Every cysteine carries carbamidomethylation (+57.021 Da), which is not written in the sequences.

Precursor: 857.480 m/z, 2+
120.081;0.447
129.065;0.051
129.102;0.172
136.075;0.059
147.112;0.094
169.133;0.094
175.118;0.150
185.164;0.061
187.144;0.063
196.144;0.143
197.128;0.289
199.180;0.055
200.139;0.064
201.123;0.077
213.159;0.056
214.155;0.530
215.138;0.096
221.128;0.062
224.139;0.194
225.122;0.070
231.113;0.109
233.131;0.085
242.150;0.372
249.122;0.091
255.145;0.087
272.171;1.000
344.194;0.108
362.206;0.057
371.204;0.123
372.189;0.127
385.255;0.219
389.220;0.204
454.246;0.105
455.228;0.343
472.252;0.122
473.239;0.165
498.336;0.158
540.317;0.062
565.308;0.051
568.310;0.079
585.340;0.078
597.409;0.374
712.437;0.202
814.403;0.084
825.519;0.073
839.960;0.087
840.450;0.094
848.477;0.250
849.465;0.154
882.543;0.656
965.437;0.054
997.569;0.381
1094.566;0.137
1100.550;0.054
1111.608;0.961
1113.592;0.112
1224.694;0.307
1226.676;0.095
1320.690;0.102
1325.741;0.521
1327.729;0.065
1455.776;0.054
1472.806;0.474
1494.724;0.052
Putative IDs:
1. QLFTLNDGLDVLIPR - almost certain, 99%
PTMs: none; Elemental formula: C78H128N20O23; Protein match: Gamma-glutamyl phosphate reductase (proA, A0ABM5LVA7); Location: 188-202; Species: Bacillus atrophaeus; Stretches of unproven order: Q1-L2
Fragment assignments:
| m/z | ion |
|---|---|
| 120.081 | imm F |
| 175.118 | y(1) |
| 185.164 | VL-CO internal |
| 187.144 | TL-CO internal |
| 197.128 | TL-H2O internal |
| 213.159 | VL internal |
| 214.155 | a(2) |
| 215.138 | TL internal |
| 221.128 | FT-CO internal |
| 224.139 | b(2)-H2O |
| 225.122 | b(2)-NH3 |
| 231.113 | FT-H2O internal |
| 242.150 | b(2) |
| 249.122 | FT internal |
| 255.145 | y(2)-NH3 |
| 272.171 | y(2) |
| 344.194 | LFT-H2O internal |
| 362.206 | LFT internal |
| 371.204 | b(3)-H2O |
| 372.189 | b(3)-NH3 |
| 385.255 | y(3) |
| 389.220 | b(3) |
| 472.252 | b(4)-H2O |
| 473.239 | b(4)-NH3 |
| 498.336 | y(4) |
| 585.340 | b(5)-H2O |
| 597.409 | y(5) |
| 712.437 | y(6) |
| 814.403 | b(7)-H2O |
| 825.519 | y(7) |
| 848.477 | precursor-H2O(2+) |
| 882.543 | y(8) |
| 997.569 | y(9) |
| 1111.608 | y(10) |
| 1224.694 | y(11) |
| 1325.741 | y(12) |
| 1455.776 | y(13)-NH3 |
| 1472.806 | y(13) |

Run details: In terms of species, the sample is from Bacillus atrophaeus ATCC 9372. Conditions of this sample: strain: ATCC 9372; material: spores; extract: SDS-PAGE single band, trypsin digest. Cleaved with trypsin. Spectra were acquired on Q Exactive HF.